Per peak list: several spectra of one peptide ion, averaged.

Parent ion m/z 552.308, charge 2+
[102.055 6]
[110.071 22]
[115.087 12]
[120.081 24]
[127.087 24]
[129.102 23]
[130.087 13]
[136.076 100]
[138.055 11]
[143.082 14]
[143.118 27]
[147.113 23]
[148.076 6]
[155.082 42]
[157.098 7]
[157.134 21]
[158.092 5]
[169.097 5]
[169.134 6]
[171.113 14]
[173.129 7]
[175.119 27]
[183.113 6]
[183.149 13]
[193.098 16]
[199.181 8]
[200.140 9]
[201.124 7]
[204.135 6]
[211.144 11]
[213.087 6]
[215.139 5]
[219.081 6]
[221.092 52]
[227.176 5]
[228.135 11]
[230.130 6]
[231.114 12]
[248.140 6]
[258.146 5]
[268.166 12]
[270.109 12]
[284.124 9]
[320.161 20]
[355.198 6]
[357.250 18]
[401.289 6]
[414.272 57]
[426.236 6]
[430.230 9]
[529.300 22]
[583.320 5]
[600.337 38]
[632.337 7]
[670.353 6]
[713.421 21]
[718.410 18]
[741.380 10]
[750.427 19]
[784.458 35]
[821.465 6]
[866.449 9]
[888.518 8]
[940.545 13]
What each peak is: 147.113 [y1]; 357.250 [y3]; 414.272 [y4]; 529.300 [y5]; 600.337 [y6]; 713.421 [y7]; 784.458 [y8]; 940.545 [y10]; 221.092 [b2]; 320.161 [b3]; 129.102 [y1-H2O]; 130.087 [y1-NH3]; 193.098 [a2]; 127.087 [internal GP-CO]; 143.118 [internal VA-CO]; 155.082 [internal GP]; 157.098 [internal GV]; 171.113 [internal VA]; 183.149 [internal PL-CO]; 211.144 [internal PL]; 228.135 [internal GVA]; 268.166 [internal GPL]; 270.109 [internal DGP]; 136.076 [immonium Y]
Peptide: YGVAIADGPLK, probability 99%
Modifications: none
Explained intensity: 62%
Backbone bonds with an ion: 9 of 10
Taxon: Escherichia coli

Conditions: The biological material was derived from Escherichia coli. The technique used to fragment the peptides was HCD.